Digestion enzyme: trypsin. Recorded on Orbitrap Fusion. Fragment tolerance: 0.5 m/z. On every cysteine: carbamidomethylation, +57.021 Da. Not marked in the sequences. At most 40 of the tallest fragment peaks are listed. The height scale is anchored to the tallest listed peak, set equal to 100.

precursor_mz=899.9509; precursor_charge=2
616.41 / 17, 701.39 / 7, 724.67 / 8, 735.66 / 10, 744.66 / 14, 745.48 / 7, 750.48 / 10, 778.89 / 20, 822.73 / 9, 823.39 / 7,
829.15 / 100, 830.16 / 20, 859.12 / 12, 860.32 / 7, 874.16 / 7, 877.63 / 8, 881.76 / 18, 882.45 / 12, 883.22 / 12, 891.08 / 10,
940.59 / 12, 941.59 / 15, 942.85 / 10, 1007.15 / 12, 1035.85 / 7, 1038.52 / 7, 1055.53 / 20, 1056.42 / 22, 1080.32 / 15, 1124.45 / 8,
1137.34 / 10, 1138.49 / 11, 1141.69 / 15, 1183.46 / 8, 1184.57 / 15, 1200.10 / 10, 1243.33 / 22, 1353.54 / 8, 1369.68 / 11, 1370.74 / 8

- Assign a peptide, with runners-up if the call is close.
  NEWWQDPVQGLATVR - 99%

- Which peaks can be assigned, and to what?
  616.41 [y6 or b4], 744.66 [y7], 745.48 [y7 iso1], 859.12 [b6], 891.08 [p-H2O++], 940.59 [y9], 1055.53 [b8 or y10], 1183.46 [b9], 1353.54 [b11], 1369.68 [y12], 1370.74 [y12 iso1]

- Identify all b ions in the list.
  b6, b9 and b11.

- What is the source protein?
  Methionine gamma-lyase (KP509_16G078700, A0A8T2T5Y3), residues 34 to 48.

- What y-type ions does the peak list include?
  y7, y9 and y12.

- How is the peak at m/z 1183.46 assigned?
  m/z 1183.46: b9, the first 9 residues (NEWWQDPVQ), charge 1+.